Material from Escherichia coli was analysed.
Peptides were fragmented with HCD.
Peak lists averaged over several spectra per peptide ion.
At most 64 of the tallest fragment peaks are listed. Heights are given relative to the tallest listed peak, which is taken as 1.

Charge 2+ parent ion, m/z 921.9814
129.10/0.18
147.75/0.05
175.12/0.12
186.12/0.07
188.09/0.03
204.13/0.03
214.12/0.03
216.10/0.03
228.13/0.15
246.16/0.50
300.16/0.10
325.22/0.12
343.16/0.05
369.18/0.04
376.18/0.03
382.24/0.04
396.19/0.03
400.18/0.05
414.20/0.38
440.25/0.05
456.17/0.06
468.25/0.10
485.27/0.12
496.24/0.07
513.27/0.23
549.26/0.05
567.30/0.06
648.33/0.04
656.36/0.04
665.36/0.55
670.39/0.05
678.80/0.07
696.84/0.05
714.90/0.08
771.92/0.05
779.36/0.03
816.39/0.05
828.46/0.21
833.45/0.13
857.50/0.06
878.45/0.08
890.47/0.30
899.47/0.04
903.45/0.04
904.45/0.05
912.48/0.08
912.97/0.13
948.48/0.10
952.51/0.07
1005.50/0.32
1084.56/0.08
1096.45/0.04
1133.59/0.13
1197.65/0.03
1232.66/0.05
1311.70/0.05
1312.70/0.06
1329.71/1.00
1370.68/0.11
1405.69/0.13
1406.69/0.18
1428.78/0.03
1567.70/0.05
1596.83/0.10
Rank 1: ADLNVPVKDGK(cm)VTSDAR
Match confidence: 99%
Also possible: none
Mods: carboxymethylation on K11 | Share of listed intensity explained: 30% | Cleavages seen: 8 of 16 | Protein's organism: Escherichia coli | Residues whose order the peaks leave open: A1-L3, P6-D9, G10-K11, T13-D15
Ions assigned: 246.16 y2 | 414.20 b4 | 513.27 b5 | 912.97 parent-H2O++ | 325.22 internal PVK | 485.27 a5 | 175.12 y1 | 468.25 b9-NH3++ | 300.16 b3 | 496.24 b5-NH3 | 952.51 b9 | 1312.70 y12-H2O | 549.26 y5 | 440.25 internal PVKD | 343.16 internal DLN | 648.33 y6 | 396.19 b4-H2O